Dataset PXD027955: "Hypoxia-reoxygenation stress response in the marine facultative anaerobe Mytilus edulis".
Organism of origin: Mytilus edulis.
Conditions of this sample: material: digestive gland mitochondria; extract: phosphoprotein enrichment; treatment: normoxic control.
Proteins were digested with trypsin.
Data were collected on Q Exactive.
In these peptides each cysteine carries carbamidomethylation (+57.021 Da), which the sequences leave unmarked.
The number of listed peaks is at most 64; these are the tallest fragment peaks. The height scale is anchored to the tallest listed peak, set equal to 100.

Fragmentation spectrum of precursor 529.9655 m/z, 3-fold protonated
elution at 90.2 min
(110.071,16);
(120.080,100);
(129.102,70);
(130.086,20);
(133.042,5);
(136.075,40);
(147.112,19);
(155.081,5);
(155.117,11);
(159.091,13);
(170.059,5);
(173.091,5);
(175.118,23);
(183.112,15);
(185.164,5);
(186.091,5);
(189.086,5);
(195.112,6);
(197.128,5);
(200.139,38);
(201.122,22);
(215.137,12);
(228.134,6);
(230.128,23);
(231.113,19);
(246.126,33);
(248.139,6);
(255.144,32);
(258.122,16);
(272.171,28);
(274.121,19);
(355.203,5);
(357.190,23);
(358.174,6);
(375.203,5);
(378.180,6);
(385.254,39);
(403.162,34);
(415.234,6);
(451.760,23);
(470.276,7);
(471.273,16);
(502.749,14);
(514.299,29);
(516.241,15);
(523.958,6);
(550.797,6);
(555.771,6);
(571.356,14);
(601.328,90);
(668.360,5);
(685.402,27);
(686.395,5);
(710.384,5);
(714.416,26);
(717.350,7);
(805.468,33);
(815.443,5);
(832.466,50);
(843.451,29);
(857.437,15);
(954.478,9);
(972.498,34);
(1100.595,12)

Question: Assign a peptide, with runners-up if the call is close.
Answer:
- QFVLKEELSELPR - 99%

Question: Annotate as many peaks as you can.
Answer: 120.08 (imm F) | 175.12 (y_1+) | 183.11 (internal-LS-H2O) | 201.12 (internal-LS) | 248.14 (a_2+) | 255.14 (y_2-NH3+) | 258.12 (b_2-H2O+) | 272.17 (y_2+) | 357.19 (b_3-H2O+) | 358.17 (b_3-NH3+) | 375.20 (b_3+) | 385.25 (y_3+) | 470.28 (b_4-H2O+) | 514.30 (y_4+) | 523.96 (p-H2O+++) | 550.80 (y_9++) | 601.33 (y_5+) | 714.42 (y_6+) | 843.45 (y_7+) | 857.44 (b_7-NH3+) | 954.48 (y_8-H2O+) | 972.50 (y_8+) | 1100.60 (y_9+)

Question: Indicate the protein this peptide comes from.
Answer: Fatty acyl-CoA reductase (MEDL_13504, A0A8S3QUM1), residues 447 to 459.

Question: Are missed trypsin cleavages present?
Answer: 1, C-terminal to K5.